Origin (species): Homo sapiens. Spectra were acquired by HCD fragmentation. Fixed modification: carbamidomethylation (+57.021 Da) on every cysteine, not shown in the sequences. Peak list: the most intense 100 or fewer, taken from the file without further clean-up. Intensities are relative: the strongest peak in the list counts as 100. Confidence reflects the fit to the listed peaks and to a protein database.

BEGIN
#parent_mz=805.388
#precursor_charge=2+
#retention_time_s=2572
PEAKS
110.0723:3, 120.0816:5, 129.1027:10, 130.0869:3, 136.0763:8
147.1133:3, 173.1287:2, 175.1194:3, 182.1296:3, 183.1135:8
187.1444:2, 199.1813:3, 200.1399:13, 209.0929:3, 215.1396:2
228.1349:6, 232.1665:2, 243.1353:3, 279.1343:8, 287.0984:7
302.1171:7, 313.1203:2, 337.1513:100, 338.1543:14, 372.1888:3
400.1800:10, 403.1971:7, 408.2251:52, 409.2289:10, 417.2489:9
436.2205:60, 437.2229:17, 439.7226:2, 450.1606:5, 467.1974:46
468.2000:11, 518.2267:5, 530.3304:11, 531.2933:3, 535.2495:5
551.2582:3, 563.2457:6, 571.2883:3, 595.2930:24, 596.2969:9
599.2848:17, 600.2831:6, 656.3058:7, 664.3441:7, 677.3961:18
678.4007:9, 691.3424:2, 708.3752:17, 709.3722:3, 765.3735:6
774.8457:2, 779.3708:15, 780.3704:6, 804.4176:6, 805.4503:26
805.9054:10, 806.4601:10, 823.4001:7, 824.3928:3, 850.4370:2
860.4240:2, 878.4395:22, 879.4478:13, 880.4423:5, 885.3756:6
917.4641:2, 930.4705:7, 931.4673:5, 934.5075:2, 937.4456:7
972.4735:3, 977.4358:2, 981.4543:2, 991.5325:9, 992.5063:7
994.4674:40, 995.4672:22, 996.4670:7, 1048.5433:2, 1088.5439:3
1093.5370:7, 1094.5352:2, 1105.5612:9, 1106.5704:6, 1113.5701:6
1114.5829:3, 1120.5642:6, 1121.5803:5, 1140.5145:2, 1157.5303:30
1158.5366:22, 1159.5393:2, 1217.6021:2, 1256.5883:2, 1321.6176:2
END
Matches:
1. QPQVYGNDIKPGM[Oxidation]F | 99%
Modifications: oxidation on M13
Protein match: Transmembrane protease serine 11A (TMPRSS11A, Q6ZMR5)
Location: 339-352
Organism: Homo sapiens
Stretches of unproven order: Q1-Q3, P11-G12, M13-F14
Annotation: b3-NH3 at 337.15; b4-NH3 at 436.22; y4 at 467.20; y9 at 994.47; y10 at 1157.53; y5 at 595.29; y10 13C at 1158.54; y9 13C at 995.47; b5-NH3 at 599.28; b4-NH3 13C at 437.22; y6 at 708.38; b3-NH3 13C at 338.15; int. QV-CO at 200.14; y4 13C at 468.20; int. GNDI at 400.18; y5 13C at 596.30; imm. Y at 136.08; int. GND at 287.10; y9 13C2 at 996.47; int. PGM[Oxidation] at 302.12; y10-CH4SO at 1093.54; y9-CH4SO at 930.47; y7 at 823.40; b6-NH3 at 656.31; y7-H2O++ at 403.20; y8 at 937.45; int. QV at 228.13; b8-NH3 at 885.38; b5-NH3 13C at 600.28; y9-CH4SO 13C at 931.47; imm. F at 120.08; int. YGND at 450.16; y5-CH4SO at 531.29; b2-NH3 at 209.09; y6 13C at 709.37; y9-NH3 at 977.44; y10-NH3 at 1140.51; y10-CH4SO 13C at 1094.54; y10 13C2 at 1159.54; y6-NH3 at 691.34; y11 at 1256.59; y2 at 313.12